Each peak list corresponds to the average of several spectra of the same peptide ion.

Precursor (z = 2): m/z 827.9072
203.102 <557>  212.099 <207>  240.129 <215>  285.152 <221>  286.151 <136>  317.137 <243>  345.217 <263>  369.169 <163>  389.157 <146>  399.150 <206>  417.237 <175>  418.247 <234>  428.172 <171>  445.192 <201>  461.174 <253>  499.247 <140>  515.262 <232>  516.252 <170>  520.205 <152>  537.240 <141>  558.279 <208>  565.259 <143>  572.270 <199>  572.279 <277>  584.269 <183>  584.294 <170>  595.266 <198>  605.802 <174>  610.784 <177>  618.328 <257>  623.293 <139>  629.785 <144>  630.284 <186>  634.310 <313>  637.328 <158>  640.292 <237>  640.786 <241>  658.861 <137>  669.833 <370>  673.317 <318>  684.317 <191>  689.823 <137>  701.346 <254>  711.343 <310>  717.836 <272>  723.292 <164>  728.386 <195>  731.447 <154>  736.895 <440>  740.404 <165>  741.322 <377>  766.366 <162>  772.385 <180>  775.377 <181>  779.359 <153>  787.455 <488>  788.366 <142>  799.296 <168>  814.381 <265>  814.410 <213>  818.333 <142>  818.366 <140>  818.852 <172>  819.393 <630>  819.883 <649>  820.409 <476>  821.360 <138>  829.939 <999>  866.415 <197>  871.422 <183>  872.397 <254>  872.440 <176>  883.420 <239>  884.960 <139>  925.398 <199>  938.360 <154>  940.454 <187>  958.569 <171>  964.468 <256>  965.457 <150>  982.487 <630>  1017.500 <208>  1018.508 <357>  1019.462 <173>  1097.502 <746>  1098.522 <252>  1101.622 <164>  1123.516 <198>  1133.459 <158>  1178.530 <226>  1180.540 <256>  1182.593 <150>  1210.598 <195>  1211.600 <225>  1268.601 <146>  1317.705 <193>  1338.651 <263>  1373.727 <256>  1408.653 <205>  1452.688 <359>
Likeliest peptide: WVTQGPVDVDIGANPS
P(correct): 99%
Runners-up: none in contention
Formula: C73H111N19O25
Intensity explained: 33%
Order taken from the database: W1-V2, P6-D8, G12-A13, P15-S16
Fragment matches:
ion	m/z
y2	203.102
b2	286.151
y3	317.137
internal GPVD	369.169
y5-17	428.172
y5	445.192
b4	515.262
y6	558.279
b5	572.279
y7	673.317
y8	772.385
precursor-17^2	819.393
precursor-17^2 isotope	819.883
b8-17	866.415
b8	883.420
b9-18	964.468
b9-17	965.457
b9	982.487
b10	1097.502
b10 isotope	1098.522
y12-17	1123.516
a11	1182.593
b11	1210.598
b11 isotope	1211.600
y13	1268.601
b13	1338.651
b14	1452.688

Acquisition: Organism of origin: Zea mays. These are CID spectra.